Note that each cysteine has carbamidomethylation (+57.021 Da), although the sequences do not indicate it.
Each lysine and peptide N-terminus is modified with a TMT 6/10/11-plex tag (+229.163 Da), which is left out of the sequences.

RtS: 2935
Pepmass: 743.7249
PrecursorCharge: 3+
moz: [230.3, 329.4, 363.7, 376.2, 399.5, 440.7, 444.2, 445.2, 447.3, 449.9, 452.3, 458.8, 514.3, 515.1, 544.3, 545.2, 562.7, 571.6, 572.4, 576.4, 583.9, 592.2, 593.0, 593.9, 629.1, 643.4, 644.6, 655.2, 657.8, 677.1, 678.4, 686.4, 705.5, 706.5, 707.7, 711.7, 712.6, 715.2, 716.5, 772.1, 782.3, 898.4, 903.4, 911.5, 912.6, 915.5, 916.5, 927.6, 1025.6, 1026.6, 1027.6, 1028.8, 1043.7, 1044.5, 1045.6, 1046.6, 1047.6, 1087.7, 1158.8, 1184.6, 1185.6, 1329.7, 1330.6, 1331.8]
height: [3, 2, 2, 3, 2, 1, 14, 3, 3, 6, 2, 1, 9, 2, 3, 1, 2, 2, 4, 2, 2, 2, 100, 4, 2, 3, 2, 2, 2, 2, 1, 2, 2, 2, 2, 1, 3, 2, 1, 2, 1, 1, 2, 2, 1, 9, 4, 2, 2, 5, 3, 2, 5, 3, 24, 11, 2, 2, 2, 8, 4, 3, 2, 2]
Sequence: GAVSVTATEPPSPEDDAK, 99%
Mods: only the fixed ones
Formula: C90[13C]8H159N21[15N]2O35
Calculated monoisotopic mass: 2228.1578 Da
Mass error: -2.2 ppm
Matched intensity: 58%
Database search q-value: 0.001
Protein match: Uncharacterized protein (PECAL_5P05770, A0A8J2STK2)
Position in protein: 20-37
Observed mass: 2228.153 Da
Peak labels: y(9)++ (593.0) | b(9) (1045.6) | b(9) isotope (1046.6) | b(9)-H2O++ (514.3) | y(9) (1184.6) | y(9) isotope (1185.6) | b(8) (916.5) | b(5) (643.4) | y(2) (447.3) | y(1) (376.2) | b(13)++ (712.6) | y(11)++ (707.7) | y(9)-H2O++ (583.9) | y(6)++ (452.3)

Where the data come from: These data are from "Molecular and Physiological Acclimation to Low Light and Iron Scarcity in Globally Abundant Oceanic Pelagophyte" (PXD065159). The material is from Pelagomonas calceolata. The study examines how the marine pelagophyte Pelagomonas calceolata acclimates to combined iron and light limitation. Cultures grown at high or low light and iron replete, deplete, or iron-resupplied were sampled at day and night for TMT-labelled proteomics, pooled into five TMT 10-plex sets with internal reference channels and fractionated by high-pH chromatography. Sample details: strain: CCMP1756; material: cells; medium: Aquil synthetic seawater; mixed conditions: iron replete, deplete and resupply at high and low light, day and night, plus pooled reference; fraction: 10. Digested with trypsin. Instrument: LTQ Orbitrap Velos, CID. Low-resolution MS/MS; allow 0.5 m/z on fragment masses.